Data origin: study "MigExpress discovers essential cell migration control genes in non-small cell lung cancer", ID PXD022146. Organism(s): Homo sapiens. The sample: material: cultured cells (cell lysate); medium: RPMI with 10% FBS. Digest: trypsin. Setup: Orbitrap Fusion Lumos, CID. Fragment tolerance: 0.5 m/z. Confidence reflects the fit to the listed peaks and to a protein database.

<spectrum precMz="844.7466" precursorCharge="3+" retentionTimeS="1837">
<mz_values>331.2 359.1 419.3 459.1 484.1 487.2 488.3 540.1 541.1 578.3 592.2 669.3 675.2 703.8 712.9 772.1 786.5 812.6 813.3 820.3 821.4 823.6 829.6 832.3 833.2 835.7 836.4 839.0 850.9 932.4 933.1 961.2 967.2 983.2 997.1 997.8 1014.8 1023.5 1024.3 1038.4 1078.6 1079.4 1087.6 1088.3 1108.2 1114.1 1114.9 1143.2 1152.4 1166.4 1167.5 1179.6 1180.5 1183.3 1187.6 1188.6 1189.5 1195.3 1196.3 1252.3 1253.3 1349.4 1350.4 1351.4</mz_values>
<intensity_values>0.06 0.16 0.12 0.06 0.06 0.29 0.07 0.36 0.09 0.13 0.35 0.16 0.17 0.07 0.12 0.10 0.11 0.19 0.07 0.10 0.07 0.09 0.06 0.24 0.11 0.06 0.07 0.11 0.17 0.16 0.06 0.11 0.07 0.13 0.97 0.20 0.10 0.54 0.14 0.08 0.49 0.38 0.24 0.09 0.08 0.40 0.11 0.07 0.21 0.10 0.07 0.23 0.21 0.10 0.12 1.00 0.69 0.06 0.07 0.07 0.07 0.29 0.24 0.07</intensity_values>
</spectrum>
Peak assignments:
331.2  a(1)
359.1  b(1)
419.3  b(5)²⁺
459.1  a(2)
487.2  b(2)
488.3  b(2) isotope
540.1  y(4)
541.1  y(4) isotope
592.2  b(8)²⁺
669.3  y(5)
675.2  y(11)²⁺
703.8  b(11)-H2O²⁺
712.9  b(11)²⁺
786.5  b(12)²⁺
820.3  b(5)-NH3
832.3  y(6)
833.2  y(6) isotope
839.0  precursor-H2O³⁺
850.9  b(13)²⁺
932.4  b(14)²⁺
961.2  y(7)
997.1  b(15)²⁺
1023.5  y(17)²⁺
1038.4  b(7)-NH3
1078.6  b(16)²⁺
1087.6  y(18)²⁺
1108.2  y(8)
1114.1  b(17)²⁺
1179.6  b(18)²⁺
1195.3  y(9)
1252.3  y(10)
1253.3  y(10) isotope
1349.4  y(11)
1350.4  y(11) isotope
Matches:
1) [TMT6plex]-EQPPRFAQPGSFEYEYAMR 99%
Mods: a TMT 6/10/11-plex tag on the N-terminus
Calculated monoisotopic mass: 2531.2106 Da
Mass error: +2.9 ppm
Intensity explained: 59%
From protein: Non-POU domain-containing octamer-binding protein (NONO, Q15233)
Neutral mass: 2531.218 Da